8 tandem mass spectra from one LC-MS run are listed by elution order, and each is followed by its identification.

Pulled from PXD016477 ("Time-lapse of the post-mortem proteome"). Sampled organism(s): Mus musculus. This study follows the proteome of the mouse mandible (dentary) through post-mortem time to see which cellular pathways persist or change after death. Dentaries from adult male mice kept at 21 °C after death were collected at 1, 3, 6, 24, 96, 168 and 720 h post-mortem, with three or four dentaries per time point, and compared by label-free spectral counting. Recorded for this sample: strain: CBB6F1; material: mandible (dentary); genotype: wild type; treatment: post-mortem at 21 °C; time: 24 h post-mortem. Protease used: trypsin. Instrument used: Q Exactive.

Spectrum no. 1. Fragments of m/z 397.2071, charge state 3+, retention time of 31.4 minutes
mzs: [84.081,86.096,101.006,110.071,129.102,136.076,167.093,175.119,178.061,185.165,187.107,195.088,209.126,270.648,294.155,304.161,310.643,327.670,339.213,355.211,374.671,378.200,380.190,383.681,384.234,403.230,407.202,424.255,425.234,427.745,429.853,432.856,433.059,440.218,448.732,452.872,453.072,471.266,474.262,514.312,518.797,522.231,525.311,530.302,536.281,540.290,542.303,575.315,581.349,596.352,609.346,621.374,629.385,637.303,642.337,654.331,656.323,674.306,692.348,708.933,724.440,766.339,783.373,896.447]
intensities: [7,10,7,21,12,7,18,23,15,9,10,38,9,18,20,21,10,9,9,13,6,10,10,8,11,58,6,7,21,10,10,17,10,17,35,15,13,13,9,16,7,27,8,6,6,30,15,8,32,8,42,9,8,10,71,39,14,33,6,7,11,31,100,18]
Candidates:
#1 GHVLENHVER	secure
Chemical formula: C50H80N18O16
Calculated monoisotopic mass: 1188.6000 Da
Mass error: -0.4 ppm
Bond coverage: 9 of 9
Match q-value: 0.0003
From protein: Inter-alpha-trypsin inhibitor heavy chain H1 (Itih1, Q61702)
Precursor neutral mass: 1188.599 Da
Annotated peaks: 175.12 y(1), 304.16 y(2), 403.23 y(3), 540.29 y(4), 270.65 y(4)^2, 654.33 y(5), 327.67 y(5)^2, 783.37 y(6), 448.73 y(7)^2, 378.20 y(9)^3, 195.09 b(2), 294.16 b(3), 536.28 b(5), 637.30 y(5)-NH3, 383.68 y(6)-NH3^2, 440.22 y(7)-NH3^2, 167.09 a(2), 86.10 Imm-L/I, 110.07 Imm-H

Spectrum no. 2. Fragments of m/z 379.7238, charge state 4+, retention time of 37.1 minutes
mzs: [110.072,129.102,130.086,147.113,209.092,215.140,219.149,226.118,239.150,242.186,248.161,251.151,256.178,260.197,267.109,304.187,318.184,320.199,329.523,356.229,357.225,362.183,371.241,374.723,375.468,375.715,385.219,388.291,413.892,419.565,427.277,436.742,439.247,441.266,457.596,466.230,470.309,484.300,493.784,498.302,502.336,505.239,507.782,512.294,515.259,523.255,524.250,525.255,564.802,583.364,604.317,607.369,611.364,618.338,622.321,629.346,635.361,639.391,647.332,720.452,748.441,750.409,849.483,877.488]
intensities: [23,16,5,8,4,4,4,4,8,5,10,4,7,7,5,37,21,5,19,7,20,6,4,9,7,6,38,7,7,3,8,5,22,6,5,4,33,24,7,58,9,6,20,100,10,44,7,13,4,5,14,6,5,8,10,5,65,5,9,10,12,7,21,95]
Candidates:
#1 VREIHLEHNKLK	secure
Chemical formula: C67H114N22O18
Calculated monoisotopic mass: 1514.8681 Da
Mass error: -1.4 ppm
Bond coverage: 10 of 11
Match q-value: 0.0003
From protein: Asporin (Aspn, Q99MQ4)
Precursor neutral mass: 1514.866 Da
Annotated peaks: 147.11 y(1), 260.20 y(2), 388.29 y(3), 502.34 y(4), 639.39 y(5), 320.20 y(5)^2, 441.27 y(7)^2, 256.18 b(2), 385.22 b(3), 498.30 b(4), 635.36 b(5), 318.18 b(5)^2, 748.44 b(6), 374.72 b(6)^2, 877.49 b(7), 439.25 b(7)^2, 507.78 b(8)^2, 564.80 b(9)^2, 419.57 b(10)^3, 129.10 y(1)-H2O, 130.09 y(1)-NH3, 242.19 y(2)-H2O, 375.72 y(6)-H2O^2, 239.15 b(2)-NH3, 618.34 b(5)-NH3, 357.23 a(3), 470.31 a(4), 607.37 a(5), 720.45 a(6), 375.47 precursor-NH3^4, 251.15 IH internal, 267.11 EH internal, 356.23 NKL internal, 110.07 Imm-H

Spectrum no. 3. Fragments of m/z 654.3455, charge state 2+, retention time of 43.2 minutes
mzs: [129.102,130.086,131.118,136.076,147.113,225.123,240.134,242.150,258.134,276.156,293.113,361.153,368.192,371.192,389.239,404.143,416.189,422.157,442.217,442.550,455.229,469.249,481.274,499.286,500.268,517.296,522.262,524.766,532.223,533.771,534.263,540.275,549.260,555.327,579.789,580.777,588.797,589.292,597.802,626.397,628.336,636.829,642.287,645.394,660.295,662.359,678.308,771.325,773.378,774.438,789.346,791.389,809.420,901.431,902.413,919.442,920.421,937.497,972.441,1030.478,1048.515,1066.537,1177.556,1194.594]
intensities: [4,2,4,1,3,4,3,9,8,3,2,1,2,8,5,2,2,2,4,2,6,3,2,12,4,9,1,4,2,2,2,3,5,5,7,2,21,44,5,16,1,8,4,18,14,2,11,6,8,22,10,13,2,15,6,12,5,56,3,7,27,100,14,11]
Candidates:
#1 IQEYEKQLEK	secure
Chemical formula: C58H94N14O20
Calculated monoisotopic mass: 1306.6769 Da
Mass error: -0.3 ppm
Bond coverage: 9 of 9
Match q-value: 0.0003
From protein: ATP synthase peripheral stalk subunit d, mitochondrial (Atp5pd, Q9DCX2)
Precursor neutral mass: 1306.676 Da
Annotated peaks: 147.11 y(1), 276.16 y(2), 389.24 y(3), 517.30 y(4), 645.39 y(5), 774.44 y(6), 937.50 y(7), 469.25 y(7)^2, 1066.54 y(8), 533.77 y(8)^2, 1194.59 y(9), 597.80 y(9)^2, 242.15 b(2), 371.19 b(3), 534.26 b(4), 791.39 b(6), 919.44 b(7), 129.10 y(1)-H2O, 130.09 y(1)-NH3, 499.29 y(4)-H2O, 500.27 y(4)-NH3, 1048.52 y(8)-H2O, 524.77 y(8)-H2O^2, 1177.56 y(9)-NH3, 588.80 y(9)-H2O^2, 589.29 y(9)-NH3^2, 225.12 b(2)-NH3, 773.38 b(6)-H2O, 901.43 b(7)-H2O, 902.41 b(7)-NH3, 293.11 EY internal, 404.14 EYE-H2O internal, 422.16 EYE internal, 136.08 Imm-Y

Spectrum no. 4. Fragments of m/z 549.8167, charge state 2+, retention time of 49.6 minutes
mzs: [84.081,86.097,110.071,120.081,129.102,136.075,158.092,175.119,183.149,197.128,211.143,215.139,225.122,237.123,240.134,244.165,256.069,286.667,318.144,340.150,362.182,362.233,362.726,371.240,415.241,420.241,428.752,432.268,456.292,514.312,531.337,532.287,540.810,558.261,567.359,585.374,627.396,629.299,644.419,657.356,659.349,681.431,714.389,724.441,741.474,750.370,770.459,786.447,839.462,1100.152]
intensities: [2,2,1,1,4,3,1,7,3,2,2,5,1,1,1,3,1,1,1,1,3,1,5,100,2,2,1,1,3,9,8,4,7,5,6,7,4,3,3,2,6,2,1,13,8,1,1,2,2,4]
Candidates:
#1 EIDPIVTRR	secure
Chemical formula: C47H83N15O15
Calculated monoisotopic mass: 1097.6193 Da
Mass error: -0.4 ppm
Bond coverage: 6 of 8
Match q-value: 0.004
From protein: Laminin subunit alpha-2 (Lama2, Q60675)
Precursor neutral mass: 1097.619 Da
Annotated peaks: 175.12 y(1), 432.27 y(3), 531.34 y(4), 644.42 y(5), 741.47 y(6), 371.24 y(6)^2, 428.75 y(7)^2, 158.09 y(1)-NH3, 415.24 y(3)-NH3, 514.31 y(4)-NH3, 627.40 y(5)-NH3, 724.44 y(6)-NH3, 362.23 y(6)-H2O^2, 362.73 y(6)-NH3^2, 420.24 y(7)-NH3^2, 225.12 b(2)-H2O, 340.15 b(3)-H2O, 215.14 a(2), 540.81 precursor-H2O^2, 183.15 PI-CO internal, 211.14 PI internal, 567.36 PIVTR internal, 86.10 Imm-L/I

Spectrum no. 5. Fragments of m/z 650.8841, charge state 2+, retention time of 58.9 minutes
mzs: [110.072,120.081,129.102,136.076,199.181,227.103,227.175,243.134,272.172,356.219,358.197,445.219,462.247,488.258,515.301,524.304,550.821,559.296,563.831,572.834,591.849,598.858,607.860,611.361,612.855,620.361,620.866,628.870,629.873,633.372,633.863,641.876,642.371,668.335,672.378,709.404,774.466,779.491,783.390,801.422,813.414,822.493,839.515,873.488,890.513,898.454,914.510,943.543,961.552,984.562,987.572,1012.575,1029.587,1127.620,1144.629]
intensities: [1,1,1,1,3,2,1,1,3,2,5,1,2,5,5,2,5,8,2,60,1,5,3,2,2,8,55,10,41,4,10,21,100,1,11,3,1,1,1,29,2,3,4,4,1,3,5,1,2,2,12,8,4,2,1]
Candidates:
#1 TGFRLNLARPR	probable
Chemical formula: C57H97N21O14
Calculated monoisotopic mass: 1299.7524 Da
Mass error: +1.0 ppm
Bond coverage: 4 of 10
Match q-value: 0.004
From protein: Cartilage intermediate layer protein 2 (Cilp2, D3Z7H8)
Precursor neutral mass: 1299.754 Da
Annotated peaks: 272.17 y(2), 839.52 y(7), 462.25 b(4), 873.49 b(8), 1029.59 b(9), 515.30 b(9)^2, 563.83 b(10)^2, 709.40 y(6)-NH3, 822.49 y(7)-NH3, 591.85 y(10)-NH3^2, 445.22 b(4)-NH3, 1012.58 b(9)-NH3, 641.88 precursor-H2O^2, 642.37 precursor-NH3^2, 120.08 Imm-F

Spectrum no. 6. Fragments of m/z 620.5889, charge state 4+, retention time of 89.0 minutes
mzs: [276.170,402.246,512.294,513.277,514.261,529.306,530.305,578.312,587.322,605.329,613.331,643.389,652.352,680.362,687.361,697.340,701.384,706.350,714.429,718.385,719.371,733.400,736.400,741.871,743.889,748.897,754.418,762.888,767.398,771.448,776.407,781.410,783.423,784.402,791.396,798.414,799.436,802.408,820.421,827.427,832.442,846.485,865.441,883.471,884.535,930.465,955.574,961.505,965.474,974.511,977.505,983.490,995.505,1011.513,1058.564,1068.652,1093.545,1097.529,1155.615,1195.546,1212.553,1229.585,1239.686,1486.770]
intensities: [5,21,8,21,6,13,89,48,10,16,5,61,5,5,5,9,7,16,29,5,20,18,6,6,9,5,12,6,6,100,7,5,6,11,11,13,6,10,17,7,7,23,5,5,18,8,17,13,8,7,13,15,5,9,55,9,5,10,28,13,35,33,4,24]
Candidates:
#1 SEFKLNTYNDKALALGALQNIR	secure
Chemical formula: C110H179N31O34
Calculated monoisotopic mass: 2478.3231 Da
Mass error: +1.4 ppm
Bond coverage: 14 of 21
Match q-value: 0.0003
From protein: Collagen alpha-1(XII) chain (Col12a1, Q60847)
Precursor neutral mass: 2478.326 Da
Annotated peaks: 402.25 y(3), 530.31 y(4), 643.39 y(5), 714.43 y(6), 771.45 y(7), 884.54 y(8), 955.57 y(9), 1068.65 y(10), 605.33 b(5), 719.37 b(6), 820.42 b(7), 983.49 b(8), 1097.53 b(9), 1212.55 b(10), 706.35 b(12)^2, 762.89 b(13)^2, 798.41 b(14)^2, 883.47 b(16)^2, 512.29 y(4)-H2O, 513.28 y(4)-NH3, 754.42 y(7)-NH3, 587.32 b(5)-H2O, 802.41 b(7)-H2O, 965.47 b(8)-H2O, 697.34 b(12)-H2O^2, 276.17 FK internal

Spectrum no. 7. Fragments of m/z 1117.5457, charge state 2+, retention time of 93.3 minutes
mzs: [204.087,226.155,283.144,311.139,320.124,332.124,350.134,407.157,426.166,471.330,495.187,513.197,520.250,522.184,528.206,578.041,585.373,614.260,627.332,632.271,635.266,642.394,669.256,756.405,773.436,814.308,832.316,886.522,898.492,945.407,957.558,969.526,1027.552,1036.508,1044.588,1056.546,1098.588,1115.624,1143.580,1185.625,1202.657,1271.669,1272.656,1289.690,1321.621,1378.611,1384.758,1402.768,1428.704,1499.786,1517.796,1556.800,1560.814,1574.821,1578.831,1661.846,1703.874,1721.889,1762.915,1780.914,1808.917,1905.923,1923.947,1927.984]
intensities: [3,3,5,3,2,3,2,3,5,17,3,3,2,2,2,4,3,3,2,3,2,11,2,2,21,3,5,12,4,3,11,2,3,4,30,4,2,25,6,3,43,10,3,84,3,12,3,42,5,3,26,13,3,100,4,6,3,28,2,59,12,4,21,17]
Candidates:
#1 YFDSFGDLSSASAIMGNPKVK	secure
Chemical formula: C100H152N24O32S
Calculated monoisotopic mass: 2233.0725 Da
Mass error: +1.9 ppm
Bond coverage: 16 of 20
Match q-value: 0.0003
Precursor neutral mass: 2233.077 Da
Annotated peaks: 471.33 y(4), 585.37 y(5), 642.39 y(6), 773.44 y(7), 886.52 y(8), 957.56 y(9), 1044.59 y(10), 1115.62 y(11), 1202.66 y(12), 1289.69 y(13), 1402.77 y(14), 1517.80 y(15), 1574.82 y(16), 1721.89 y(17), 1808.92 y(18), 1923.95 y(19), 311.14 b(2), 426.17 b(3), 513.20 b(4), 832.32 b(7), 945.41 b(8), 756.41 y(7)-NH3, 1185.63 y(12)-NH3, 1271.67 y(13)-H2O, 1272.66 y(13)-NH3, 1384.76 y(14)-H2O, 1499.79 y(15)-H2O, 1556.80 y(16)-H2O, 1703.87 y(17)-H2O, 1905.92 y(19)-H2O, 495.19 b(4)-H2O, 814.31 b(7)-H2O, 283.14 a(2), 226.16 PK internal, 320.12 FGD internal, 332.12 FDS-H2O internal, 350.13 FDS internal, 407.16 DSFG internal

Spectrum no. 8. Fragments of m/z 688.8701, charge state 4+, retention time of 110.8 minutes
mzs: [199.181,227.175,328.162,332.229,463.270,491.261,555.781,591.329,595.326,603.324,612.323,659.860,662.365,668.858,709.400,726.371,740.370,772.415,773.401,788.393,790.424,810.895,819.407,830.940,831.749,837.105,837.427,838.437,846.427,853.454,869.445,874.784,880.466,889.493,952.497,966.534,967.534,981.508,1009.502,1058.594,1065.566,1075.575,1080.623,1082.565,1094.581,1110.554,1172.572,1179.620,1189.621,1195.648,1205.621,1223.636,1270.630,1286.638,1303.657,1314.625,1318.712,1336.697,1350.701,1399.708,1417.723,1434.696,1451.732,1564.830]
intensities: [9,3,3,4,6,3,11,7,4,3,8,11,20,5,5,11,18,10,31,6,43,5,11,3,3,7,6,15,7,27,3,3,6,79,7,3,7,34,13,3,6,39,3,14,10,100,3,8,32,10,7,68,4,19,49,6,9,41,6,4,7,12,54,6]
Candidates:
#1 ILTGNPRVDLQEINNWVQAQMKGK	secure
Chemical formula: C120H198N36O36S
Calculated monoisotopic mass: 2751.4490 Da
Mass error: +0.8 ppm
Bond coverage: 16 of 23
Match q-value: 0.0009
From protein: Pigment epithelium-derived factor (Serpinf1, P97298)
Precursor neutral mass: 2751.451 Da
Annotated peaks: 332.23 y(3), 463.27 y(4), 591.33 y(5), 662.37 y(6), 790.42 y(7), 889.49 y(8), 1075.58 y(9), 1189.62 y(10), 1303.66 y(11), 773.40 y(13)^2, 837.43 y(14)^2, 880.47 y(23)^3, 227.18 b(2), 966.53 b(9), 668.86 b(12)^2, 869.45 b(23)^3, 1172.57 y(10)-NH3, 1286.64 y(11)-NH3, 1399.71 y(12)-NH3, 1318.71 b(12)-H2O, 659.86 b(12)-H2O^2, 830.94 b(15)-NH3^2, 199.18 a(2), 328.16 QAQ internal, 709.40 PRVDLQ internal